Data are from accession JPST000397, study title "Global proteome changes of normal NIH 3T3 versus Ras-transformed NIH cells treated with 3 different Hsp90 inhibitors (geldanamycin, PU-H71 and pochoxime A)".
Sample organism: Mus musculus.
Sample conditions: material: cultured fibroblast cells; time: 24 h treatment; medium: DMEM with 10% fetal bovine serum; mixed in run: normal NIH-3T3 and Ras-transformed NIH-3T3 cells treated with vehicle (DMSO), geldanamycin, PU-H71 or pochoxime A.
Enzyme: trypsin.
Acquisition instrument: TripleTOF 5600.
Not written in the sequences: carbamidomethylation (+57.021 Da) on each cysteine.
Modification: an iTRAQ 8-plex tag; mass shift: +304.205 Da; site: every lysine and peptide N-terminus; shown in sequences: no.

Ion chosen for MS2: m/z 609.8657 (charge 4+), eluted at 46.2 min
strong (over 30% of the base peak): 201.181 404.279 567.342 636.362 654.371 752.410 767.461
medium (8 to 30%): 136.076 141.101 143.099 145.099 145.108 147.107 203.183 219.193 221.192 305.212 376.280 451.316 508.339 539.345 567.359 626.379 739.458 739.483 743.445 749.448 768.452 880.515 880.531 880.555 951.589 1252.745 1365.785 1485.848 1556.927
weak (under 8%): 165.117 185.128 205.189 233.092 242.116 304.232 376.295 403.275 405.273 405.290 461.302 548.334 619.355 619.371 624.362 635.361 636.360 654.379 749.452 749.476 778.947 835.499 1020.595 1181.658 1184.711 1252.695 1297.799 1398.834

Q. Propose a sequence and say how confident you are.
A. VYSILASTLKDEGK (99%)

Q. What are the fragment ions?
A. 451.316: y1; 508.339: y2; 752.410: y4; 1184.711: y5; 1297.799: y6; 1398.834: y7; 1485.848: y8; 743.445: y8²⁺; 1556.927: y9; 778.947: y9²⁺; 835.499: y10²⁺; 404.279: b1; 567.342: b2; 654.379: b3; 767.461: b4; 880.555: b5; 951.589: b6; 1252.745: b9; 619.371: y3-H2O; 636.362: b3-H2O; 749.452: b4-H2O; 1020.595: b7-H2O; 376.280: a1; 539.345: a2; 626.379: a3; 185.128: int(LA); 548.334: int(KD); 136.076: imm Y; 305.212: tag ion

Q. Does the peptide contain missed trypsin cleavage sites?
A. After K10; 1 in total.

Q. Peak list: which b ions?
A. b1, b2, b3, b4, b5, b6 and b9.